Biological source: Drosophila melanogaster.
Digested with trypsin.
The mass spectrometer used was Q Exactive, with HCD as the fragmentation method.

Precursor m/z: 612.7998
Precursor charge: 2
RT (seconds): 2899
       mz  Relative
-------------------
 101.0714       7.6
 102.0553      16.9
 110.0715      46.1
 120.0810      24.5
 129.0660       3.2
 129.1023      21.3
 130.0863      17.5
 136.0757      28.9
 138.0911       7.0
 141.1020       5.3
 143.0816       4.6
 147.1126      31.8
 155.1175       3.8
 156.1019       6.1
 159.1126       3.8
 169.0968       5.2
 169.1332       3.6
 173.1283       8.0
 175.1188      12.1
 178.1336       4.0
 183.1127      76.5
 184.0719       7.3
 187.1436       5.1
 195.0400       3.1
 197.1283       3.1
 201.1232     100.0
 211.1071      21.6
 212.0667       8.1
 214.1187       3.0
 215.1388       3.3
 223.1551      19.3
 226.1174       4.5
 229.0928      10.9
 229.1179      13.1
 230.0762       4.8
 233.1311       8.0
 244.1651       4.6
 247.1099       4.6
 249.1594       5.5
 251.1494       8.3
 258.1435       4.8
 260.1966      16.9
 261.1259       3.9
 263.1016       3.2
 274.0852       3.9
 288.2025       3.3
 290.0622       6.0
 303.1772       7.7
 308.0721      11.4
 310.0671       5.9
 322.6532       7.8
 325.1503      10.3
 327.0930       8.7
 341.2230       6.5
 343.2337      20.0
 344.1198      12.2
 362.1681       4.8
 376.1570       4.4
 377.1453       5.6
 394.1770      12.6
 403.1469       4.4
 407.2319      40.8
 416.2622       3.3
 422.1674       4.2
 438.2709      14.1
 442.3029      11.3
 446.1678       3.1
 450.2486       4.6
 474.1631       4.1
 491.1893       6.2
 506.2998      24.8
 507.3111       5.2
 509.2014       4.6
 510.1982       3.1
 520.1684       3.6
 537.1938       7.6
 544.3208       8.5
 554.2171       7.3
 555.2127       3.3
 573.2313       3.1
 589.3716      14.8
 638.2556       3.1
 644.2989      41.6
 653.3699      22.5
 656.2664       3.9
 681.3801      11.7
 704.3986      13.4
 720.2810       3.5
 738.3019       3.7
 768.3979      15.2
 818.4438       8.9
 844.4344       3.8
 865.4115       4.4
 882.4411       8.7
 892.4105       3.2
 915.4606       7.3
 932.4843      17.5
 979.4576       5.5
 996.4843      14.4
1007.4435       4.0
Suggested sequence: EVNNDFVM(ox)IK (confidence 99%)
PTMs: oxidation on M8; Molecular formula: C53H85N13O18S; Calculated mass: 1223.5856 Da; Matched intensity: 49%; Backbone bonds with an ion: 8 of 9; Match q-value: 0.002; Observed mass: 1223.585 Da; Termini: one end was not made by the enzyme; Stretches of unproven order: E1-V2
Peak assignments:
a1: 102.06
Imm-F: 120.08
y1-H2O: 129.10
y1-NH3: 130.09
y1: 147.11
a2: 201.12
b2-H2O: 211.11
b2: 229.12
y2: 260.20
b3-H2O: 325.15
y3-CH4SO: 343.23
int. NND: 344.12
int. DFV: 362.17
int. NDF: 377.15
int. FVM(ox): 394.18
y3: 407.23
y4-CH4SO: 442.30
int. NNDF: 491.19
y4: 506.30
b5-H2O: 554.22
y5-CH4SO: 589.37
y5: 653.37
y6-CH4SO: 704.40
y6: 768.40
y7-CH4SO: 818.44
y7-NH3: 865.41
y7: 882.44
y8-CH4SO: 932.48
y8-NH3: 979.46
y8: 996.48